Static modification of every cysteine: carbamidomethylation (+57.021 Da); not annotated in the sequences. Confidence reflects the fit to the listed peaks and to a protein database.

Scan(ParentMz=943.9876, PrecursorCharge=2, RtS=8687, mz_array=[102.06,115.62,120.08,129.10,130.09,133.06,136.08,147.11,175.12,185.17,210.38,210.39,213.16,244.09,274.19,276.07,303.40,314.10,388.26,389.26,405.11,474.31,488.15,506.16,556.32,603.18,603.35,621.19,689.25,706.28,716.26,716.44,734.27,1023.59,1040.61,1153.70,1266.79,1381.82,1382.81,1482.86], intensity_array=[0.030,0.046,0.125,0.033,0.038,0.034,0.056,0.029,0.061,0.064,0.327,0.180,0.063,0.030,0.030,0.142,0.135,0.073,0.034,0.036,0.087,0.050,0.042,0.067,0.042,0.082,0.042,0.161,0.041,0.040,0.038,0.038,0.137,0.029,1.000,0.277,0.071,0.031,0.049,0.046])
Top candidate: DCETDIIPNILESIVR
ID confidence: secure
Modified residues: only the fixed ones | Molecular formula: C80H135N21O29S | Calculated monoisotopic mass: 1885.9455 Da | Mass error: +8.0 ppm | Matched intensity: 68% | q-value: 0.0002 | Measured neutral mass: 1885.961 Da
Assignments: 175.12 y1; 274.19 y2; 474.31 y4; 603.35 y5; 716.44 y6; 1040.61 y9; 1153.70 y10; 1266.79 y11; 1381.82 y12; 1482.86 y13; 276.07 b2; 405.11 b3; 506.16 b4; 621.19 b5; 734.27 b6; 1023.59 y9-NH3; 488.15 b4-H2O; 603.18 b5-H2O; 716.26 b6-H2O; 706.28 a6; 185.17 int(IV-CO); 213.16 int(IV); 102.06 immonium E; 1382.81 y12 isotope

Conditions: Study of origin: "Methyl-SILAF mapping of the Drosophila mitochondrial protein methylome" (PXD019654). Sample from Drosophila melanogaster. The proteins underwent trypsin digestion. How were the ions fragmented? By HCD.